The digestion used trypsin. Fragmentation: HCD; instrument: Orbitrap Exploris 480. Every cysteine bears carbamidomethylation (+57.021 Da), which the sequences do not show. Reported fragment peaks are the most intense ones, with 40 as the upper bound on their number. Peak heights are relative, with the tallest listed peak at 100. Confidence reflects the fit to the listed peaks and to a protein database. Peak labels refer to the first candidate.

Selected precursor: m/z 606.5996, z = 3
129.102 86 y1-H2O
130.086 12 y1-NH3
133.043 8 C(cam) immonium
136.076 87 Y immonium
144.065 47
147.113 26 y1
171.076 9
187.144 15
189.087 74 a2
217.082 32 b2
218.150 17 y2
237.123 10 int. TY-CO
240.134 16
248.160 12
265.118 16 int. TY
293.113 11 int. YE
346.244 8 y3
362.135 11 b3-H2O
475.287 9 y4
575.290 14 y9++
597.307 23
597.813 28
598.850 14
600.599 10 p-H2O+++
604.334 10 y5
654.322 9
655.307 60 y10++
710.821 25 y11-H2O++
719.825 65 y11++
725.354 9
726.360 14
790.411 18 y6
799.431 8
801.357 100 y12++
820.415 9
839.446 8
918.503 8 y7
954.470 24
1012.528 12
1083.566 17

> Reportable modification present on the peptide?
No modifications to list.

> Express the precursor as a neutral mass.
Mass (neutral) 1816.777 Da, computed as (m/z − 1.00728) × 3.

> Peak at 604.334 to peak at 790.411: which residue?
Observed difference: 186.077. Matching residue: tryptophan (W). Residue mass: 186.079.

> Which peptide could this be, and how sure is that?
DTYECACKWEEKAK [near certain]